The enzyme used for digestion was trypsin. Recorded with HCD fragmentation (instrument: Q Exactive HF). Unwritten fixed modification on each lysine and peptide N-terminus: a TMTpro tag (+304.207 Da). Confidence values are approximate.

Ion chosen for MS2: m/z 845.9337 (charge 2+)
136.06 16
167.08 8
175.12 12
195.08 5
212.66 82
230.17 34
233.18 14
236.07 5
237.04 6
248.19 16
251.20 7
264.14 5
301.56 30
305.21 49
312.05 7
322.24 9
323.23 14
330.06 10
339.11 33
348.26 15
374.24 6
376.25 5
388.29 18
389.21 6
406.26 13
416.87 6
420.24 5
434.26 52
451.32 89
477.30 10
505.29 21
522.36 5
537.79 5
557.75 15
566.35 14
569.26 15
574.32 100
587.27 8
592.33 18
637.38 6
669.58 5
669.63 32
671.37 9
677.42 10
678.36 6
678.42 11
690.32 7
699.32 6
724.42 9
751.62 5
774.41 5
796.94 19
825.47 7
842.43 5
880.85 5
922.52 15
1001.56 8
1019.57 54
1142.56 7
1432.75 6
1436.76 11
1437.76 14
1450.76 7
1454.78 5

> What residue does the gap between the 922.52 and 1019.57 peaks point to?
gap=97.05; residue=proline (P); residue mass=97.05

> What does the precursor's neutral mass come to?
1689.853 Da, the result of (m/z minus 1.00728) times 2.

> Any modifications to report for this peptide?
Yes. Mods: phosphorylation on S3.

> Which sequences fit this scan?
* EAS[Phospho]PPTSADK (confidence 99%)

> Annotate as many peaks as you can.
451.32	y1
566.35	y2
637.38	y3
724.42	y4
825.47	y5
922.52	y6
1019.57	y7
434.26	b1
505.29	b2
1001.56	y7-18
574.32	b3-98
671.37	b4-98
1142.56	b9-98
406.26	a1
477.30	a2
796.94	precursor-98(2+)
569.26	internal PPTSAD
305.21	whole tag

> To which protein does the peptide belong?
Microtubule-associated protein 2 (Map2, P20357), residues 936 to 945.

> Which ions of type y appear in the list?
y1, y2, y3, y4, y5, y6 and y7.

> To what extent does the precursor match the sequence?
The m/z calculates to 845.9309, so the error is +3.4 ppm.

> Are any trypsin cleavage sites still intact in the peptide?
Zero.